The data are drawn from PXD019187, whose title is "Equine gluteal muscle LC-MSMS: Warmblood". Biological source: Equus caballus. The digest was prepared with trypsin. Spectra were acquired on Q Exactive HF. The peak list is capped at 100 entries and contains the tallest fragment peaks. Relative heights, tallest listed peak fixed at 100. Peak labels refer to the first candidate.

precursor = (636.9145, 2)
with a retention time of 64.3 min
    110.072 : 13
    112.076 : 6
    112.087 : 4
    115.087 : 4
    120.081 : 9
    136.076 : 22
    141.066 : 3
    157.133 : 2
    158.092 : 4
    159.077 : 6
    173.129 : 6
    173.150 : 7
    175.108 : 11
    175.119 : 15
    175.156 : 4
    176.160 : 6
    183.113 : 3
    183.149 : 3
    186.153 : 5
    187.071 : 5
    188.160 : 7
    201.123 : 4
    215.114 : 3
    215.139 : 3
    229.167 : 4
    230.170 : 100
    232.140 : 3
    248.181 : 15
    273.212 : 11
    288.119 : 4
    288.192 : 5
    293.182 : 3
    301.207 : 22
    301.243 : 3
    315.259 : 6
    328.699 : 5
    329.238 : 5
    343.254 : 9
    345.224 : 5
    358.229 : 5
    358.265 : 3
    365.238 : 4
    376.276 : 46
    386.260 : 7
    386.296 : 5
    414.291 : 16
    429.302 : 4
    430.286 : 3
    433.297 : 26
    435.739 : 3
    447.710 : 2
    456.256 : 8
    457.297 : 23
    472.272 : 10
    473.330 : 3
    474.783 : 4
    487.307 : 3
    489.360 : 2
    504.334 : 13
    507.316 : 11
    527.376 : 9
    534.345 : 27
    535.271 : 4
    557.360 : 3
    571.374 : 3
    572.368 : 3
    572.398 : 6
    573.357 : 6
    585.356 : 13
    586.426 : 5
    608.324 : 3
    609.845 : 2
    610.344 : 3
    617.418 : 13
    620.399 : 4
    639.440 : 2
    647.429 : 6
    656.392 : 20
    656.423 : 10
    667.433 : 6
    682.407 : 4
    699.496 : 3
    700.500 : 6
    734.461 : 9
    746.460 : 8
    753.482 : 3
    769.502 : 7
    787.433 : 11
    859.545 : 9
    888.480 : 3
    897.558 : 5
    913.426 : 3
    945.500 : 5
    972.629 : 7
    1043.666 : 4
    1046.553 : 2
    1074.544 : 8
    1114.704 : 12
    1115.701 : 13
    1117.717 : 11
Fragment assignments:
376.276	y1
504.334	y2
617.418	y3
746.460	y4
859.545	y5
972.629	y6
301.207	b1
414.291	b2
527.376	b3
656.423	b4
769.502	b5
897.558	b6
358.265	y1-H2O
487.307	y2-NH3
273.212	a1
386.296	a2
230.170	intact tag
Hits: {"(tmt)-ALLELQK(tmt)": "firm"}
Mods: a TMT 6/10/11-plex tag on the N-terminus and a TMT 6/10/11-plex tag on K7; Molecular formula: C53[13C]8H107N11[15N]2O15; Monoisotopic mass: 1271.8219 Da; Intensity explained: 34%; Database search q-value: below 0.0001; From protein: Inosine triphosphate pyrophosphatase (ITPA, A0A3Q2H414); Protein positions: 214-220; Order not shown by the fragments: none